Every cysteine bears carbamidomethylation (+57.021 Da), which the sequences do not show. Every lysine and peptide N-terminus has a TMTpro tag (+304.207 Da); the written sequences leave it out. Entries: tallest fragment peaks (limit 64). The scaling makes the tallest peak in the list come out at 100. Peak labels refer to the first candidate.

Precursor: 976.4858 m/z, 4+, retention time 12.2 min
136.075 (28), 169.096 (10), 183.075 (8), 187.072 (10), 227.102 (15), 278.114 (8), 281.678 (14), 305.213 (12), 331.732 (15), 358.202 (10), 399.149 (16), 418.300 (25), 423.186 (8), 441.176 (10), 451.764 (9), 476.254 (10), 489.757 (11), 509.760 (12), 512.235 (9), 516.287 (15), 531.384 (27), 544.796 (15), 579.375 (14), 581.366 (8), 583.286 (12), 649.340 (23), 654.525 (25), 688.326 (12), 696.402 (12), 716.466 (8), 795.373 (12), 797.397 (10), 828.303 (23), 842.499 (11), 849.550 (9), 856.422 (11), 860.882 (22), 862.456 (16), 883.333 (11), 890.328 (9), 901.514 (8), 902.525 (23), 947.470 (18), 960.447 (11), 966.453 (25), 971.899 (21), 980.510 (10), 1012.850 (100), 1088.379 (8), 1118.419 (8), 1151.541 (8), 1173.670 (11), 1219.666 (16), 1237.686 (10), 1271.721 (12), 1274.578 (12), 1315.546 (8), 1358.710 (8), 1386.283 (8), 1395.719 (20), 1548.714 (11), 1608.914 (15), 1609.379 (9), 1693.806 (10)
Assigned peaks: 136.075 (Y immonium) | 281.678 (y2-NH3++) | 305.213 (intact tag) | 418.300 (b1+) | 531.384 (b2+) | 579.375 (y2+) | 849.550 (y4+) | 902.525 (b5+) | 960.447 (y14-NH3++) | 1693.806 (y12-NH3+)
Candidate sequences:
* LLNQEEGEYYNVPIPEGDEEGNMELR(cit)QK (confidence 30%)
Measured neutral mass: 3901.914 Da

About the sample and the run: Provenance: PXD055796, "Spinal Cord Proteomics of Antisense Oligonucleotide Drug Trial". Organism(s): Homo sapiens. The sample: run type: fraction series; material: spinal cord tissue; extract: high-pH reversed-phase peptide fraction; fraction: 54. Digestion was done with trypsin. Fragmentation: HCD; instrument: Orbitrap Astral.